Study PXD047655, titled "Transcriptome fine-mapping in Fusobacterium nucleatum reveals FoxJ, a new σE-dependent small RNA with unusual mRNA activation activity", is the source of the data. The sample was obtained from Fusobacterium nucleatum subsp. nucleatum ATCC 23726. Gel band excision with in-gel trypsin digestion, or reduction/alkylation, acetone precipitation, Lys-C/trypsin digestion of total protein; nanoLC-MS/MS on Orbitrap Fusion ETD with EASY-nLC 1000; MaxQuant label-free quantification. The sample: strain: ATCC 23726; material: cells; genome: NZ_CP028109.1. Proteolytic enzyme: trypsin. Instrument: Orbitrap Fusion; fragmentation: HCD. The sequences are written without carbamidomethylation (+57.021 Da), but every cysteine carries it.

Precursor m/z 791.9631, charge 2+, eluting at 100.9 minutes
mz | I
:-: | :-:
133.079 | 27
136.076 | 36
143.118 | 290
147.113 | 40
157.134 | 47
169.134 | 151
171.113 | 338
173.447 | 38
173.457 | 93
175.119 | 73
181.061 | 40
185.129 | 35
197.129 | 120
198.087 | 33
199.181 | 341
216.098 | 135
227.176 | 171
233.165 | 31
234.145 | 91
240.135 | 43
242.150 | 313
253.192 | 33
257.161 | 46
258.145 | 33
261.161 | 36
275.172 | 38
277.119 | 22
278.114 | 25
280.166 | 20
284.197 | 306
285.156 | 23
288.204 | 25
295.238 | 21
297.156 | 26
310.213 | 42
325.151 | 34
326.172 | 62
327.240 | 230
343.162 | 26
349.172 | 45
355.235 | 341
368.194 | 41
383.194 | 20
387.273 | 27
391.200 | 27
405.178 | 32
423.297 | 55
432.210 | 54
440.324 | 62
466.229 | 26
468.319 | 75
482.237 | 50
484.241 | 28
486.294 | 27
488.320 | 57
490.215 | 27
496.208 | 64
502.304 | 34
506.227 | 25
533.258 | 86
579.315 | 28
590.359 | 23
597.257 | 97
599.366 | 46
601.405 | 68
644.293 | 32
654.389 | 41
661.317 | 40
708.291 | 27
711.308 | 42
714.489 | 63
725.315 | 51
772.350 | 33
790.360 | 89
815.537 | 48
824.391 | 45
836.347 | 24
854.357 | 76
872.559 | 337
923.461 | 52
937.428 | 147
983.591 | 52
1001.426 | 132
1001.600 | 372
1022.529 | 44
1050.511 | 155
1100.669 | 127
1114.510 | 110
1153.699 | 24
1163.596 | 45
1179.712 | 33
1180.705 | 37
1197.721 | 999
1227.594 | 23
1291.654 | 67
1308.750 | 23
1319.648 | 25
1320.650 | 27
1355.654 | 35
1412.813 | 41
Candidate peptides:
#1 AVSQPVEGTILTVIR, secure, 99%
Formula: C70H123N19O22
Theoretical neutral mass: 1581.9090 Da
Cleavages seen: 13 of 14
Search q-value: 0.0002
Protein match: DAK2 domain fusion protein YloV (degV, D5REZ9)
Species: Fusobacterium nucleatum
Observed mass: 1581.912 Da
Matched peaks: 1197.721: y11 | 1001.600: y9 | 171.113: b2 | 872.559: y8 | 143.118: a2 | 1100.669: y10 | 175.119: y1 | 601.405: y5 | 714.489: y6 | 326.172: PVE internal | 488.320: y4 | 983.591: y9-H2O | 815.537: y7 | 599.366: y11++ | 240.135: b3-H2O | 1412.813: y13 | 654.389: y12-H2O++ | 368.194: b4-H2O | 1180.705: y11-NH3 | 258.145: b3 | 1179.712: y11-H2O | 484.241: PVEGT internal | 387.273: y3 | 466.229: b5-NH3 | 288.204: y2 | 590.359: y11-H2O++ | 1308.750: y12-NH3 | 383.194: PVEG internal
Probable co-eluting peptide: ILGAILFEQTM[Oxidation]DSK [z=2] - 147.113: y1 | 227.176: b2 | 234.145: y2 | 284.197: b3 | 349.172: y3 | 355.235: b4 | 468.319: b5 | 496.208: y4 | 597.257: y5 | 725.315: y6 | 854.357: y7 | 1001.426: y8 | 1114.510: y9 | 1227.594: y10 | 1355.654: y12